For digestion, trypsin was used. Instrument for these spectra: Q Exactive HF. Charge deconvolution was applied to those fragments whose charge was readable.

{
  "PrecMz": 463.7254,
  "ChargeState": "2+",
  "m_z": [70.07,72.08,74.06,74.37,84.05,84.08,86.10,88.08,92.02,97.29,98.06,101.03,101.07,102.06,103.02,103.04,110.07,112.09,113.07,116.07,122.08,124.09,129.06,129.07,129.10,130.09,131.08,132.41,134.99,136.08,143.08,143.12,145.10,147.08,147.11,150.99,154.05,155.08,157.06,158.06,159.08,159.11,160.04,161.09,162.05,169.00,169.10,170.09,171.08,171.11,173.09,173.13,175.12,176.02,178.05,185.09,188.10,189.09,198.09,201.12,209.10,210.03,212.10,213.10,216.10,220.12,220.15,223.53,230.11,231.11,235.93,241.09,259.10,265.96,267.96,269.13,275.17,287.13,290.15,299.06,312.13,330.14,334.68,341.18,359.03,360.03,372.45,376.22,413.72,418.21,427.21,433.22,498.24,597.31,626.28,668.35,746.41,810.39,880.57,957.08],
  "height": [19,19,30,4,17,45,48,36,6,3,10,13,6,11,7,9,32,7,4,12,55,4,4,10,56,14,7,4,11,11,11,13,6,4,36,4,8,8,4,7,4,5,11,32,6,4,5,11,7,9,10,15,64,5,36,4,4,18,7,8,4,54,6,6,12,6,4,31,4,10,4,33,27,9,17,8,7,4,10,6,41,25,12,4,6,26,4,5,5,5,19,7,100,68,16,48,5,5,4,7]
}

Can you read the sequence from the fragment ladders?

Precursor (2+) at m/z 463.7254: neutral mass 925.436 Da.

The y series goes from the C-terminus, and its starting value is water plus a proton (19.018):
y1 175.12: +156.10 = R
y2 290.15: +115.03 = D
y3 427.21: +137.06 = H
y4 498.24: +71.03 = A
y5 597.31: +99.07 = V
y6 668.35: +71.04 = A
The last y ion falls 258.09 short of MH+, which corresponds to a gap consistent with E + E

b series (read from the N-terminus; start 1.007, a proton):
b1 101.03: +100.02 = G with the terminal +43.01
b2 158.06: +57.03 = G
b3 259.10: +101.04 = T
b4 330.14: +71.04 = A

Matched to [+43.0058]-GGTAVAHDR, 925.437 Da calc.

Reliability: 85%
Fragment assignments:
immonium V: 72.08
immonium T: 74.06
b1: 101.03
immonium H: 110.07
immonium R-NH3: 112.09
b2: 158.06
y1: 175.12
GTA-H2O internal: 212.10
GTA internal: 230.11
a3: 231.11
b3-H2O: 241.09
b3: 259.10
y2: 290.15
b4-H2O: 312.13
b4: 330.14
y6++: 334.68
y8++: 413.72
y3: 427.21
y4: 498.24
y5: 597.31
y6: 668.35